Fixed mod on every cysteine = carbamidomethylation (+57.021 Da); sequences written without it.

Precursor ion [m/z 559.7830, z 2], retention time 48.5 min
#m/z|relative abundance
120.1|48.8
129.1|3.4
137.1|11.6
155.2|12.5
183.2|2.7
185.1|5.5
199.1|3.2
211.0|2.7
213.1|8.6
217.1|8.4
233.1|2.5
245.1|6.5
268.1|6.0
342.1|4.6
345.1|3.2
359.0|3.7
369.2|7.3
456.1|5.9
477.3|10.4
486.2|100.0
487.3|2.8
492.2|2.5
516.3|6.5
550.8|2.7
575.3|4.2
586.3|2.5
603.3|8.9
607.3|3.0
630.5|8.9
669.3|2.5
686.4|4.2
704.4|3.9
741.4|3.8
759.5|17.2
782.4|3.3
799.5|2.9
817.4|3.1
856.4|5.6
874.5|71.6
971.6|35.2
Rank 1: FPDENFTLK(+8) (99%)
Mods: a heavy SILAC label on K9
Precursor error: -1.9 ppm
Backbone bonds with an ion: 8 of 8
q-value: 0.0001
Protein match: Peptidyl-prolyl cis-trans isomerase F, mitochondrial (PPIF, P30405)
Organism: Homo sapiens
Order not fixed by the main ion series: none
Annotated peaks: 486.2 y_8^2 | 874.5 y_7 | 971.6 y_8 | 759.5 y_6 | 155.2 y_1 | 137.1 y_1-H2O | 477.3 y_8-H2O^2 | 603.3 b_5 | 630.5 y_5 | 217.1 a_2 | 369.2 y_3 | 245.1 b_2 | 516.3 y_4 | 268.1 y_2 | 856.4 y_7-H2O | 342.1 b_3-H2O | 575.3 a_5 | 741.4 y_6-H2O | 550.8 precursor-H2O^2 | 586.3 b_5-NH3

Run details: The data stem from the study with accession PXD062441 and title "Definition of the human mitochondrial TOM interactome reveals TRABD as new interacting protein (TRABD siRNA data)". Source organism: Homo sapiens. Recorded for this sample: strain: HEK293 Flp-In T-REx; material: whole cell lysate; medium: SILAC DMEM high glucose with 10% dialyzed FBS; time: 72 h after siRNA transfection; silac mix: TRABD siRNA versus non-targeting siRNA. Protein digestion was performed with trypsin. Instrument and fragmentation method: Orbitrap Ascend, HCD. The fragment scans are low resolution (about ±0.5 m/z).